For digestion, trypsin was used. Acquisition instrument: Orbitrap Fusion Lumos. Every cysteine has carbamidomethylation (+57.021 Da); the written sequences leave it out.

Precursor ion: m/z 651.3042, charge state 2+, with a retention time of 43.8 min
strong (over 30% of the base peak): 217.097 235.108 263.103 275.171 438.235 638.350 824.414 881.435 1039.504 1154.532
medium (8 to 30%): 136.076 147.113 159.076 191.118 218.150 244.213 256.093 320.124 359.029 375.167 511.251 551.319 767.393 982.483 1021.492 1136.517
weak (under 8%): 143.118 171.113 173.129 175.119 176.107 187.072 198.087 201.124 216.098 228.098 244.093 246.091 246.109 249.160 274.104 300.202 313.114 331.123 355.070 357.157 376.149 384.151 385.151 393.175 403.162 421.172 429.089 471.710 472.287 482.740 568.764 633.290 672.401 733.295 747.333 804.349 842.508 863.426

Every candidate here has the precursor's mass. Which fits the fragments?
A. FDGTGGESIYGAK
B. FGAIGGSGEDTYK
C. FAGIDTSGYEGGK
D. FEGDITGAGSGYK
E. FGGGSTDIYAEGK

Answer: A (FDGTGGESIYGAK). b and y ions that find a matching peak: 15 for A, 2 for B, 2 for C, 3 for D and 2 for E.

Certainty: near certain
Fragment annotation: {"147.113": "y(1)+", "218.150": "y(2)+", "275.171": "y(3)+", "438.235": "y(4)+", "551.319": "y(5)+", "638.350": "y(6)+", "767.393": "y(7)+", "824.414": "y(8)+", "881.435": "y(9)+", "982.483": "y(10)+", "1039.504": "y(11)+", "1154.532": "y(12)+", "263.103": "b(2)+", "320.124": "b(3)+", "421.172": "b(4)+", "201.124": "y(2)-NH3+", "863.426": "y(9)-H2O+", "482.740": "y(10)-H2O++", "1021.492": "y(11)-H2O+", "511.251": "y(11)-H2O++", "1136.517": "y(12)-H2O+", "568.764": "y(12)-H2O++", "403.162": "b(4)-H2O+", "235.108": "a(2)+", "393.175": "a(4)+", "159.076": "int GT", "187.072": "int GE", "198.087": "int GTG-H2O", "216.098": "int GTG", "244.093": "int GGE", "256.093": "int DGT-H2O", "274.104": "int DGT", "331.123": "int DGTG", "136.076": "imm Y"}